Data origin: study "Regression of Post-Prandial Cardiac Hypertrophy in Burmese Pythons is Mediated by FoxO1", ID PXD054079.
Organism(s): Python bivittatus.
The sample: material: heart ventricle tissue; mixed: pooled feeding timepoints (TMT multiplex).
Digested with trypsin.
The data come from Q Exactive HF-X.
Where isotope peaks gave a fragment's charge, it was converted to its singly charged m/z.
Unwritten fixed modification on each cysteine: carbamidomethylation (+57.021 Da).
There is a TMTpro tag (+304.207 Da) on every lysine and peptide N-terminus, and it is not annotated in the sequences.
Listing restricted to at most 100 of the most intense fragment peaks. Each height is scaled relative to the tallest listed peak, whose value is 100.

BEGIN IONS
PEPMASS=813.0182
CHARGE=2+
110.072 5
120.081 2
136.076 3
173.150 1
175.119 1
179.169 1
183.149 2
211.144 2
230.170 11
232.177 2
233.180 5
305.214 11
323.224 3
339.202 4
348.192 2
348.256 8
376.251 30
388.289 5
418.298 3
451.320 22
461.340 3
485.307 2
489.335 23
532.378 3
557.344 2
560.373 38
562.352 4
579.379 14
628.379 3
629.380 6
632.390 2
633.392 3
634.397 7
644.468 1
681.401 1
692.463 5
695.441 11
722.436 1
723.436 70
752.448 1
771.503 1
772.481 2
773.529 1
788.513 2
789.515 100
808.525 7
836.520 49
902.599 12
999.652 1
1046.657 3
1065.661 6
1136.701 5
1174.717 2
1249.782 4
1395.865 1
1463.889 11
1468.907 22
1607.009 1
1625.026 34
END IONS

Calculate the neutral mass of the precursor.
Neutral mass: 1624.022 Da; formula: (m/z − 1.00728) × 2.

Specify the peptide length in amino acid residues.
Number of residues: 9.

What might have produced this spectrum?
ALAYIPLQK (confidence 99%)

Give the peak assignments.
136.076 Imm-Y, 183.149 int IP-CO, 211.144 int IP, 305.214 whole tag, 339.202 int PLQ, 348.192 int LAY, 348.256 a1, 376.251 b1, 451.320 y1, 461.340 a2, 489.335 b2, 532.378 a3, 560.373 b3, 562.352 y2-NH3, 579.379 y2, 692.463 y3, 695.441 a4, 723.436 b4, 771.503 y4-H2O, 789.515 y4, 808.525 a5, 836.520 b5, 902.599 y5, 1046.657 b7, 1065.661 y6, 1136.701 y7, 1174.717 b8, 1249.782 y8, 1625.026 precursor

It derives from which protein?
Peptide-N(4)-(N-acetyl-beta-glucosaminyl)asparagine amidase (NGLY1, A0A9F2QV16), residues 182 to 190.

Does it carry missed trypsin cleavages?
Count: 0.

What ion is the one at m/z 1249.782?
That's y8 at m/z 1249.782, in other words the last 8 residues (LAYIPLQK), charge 1+.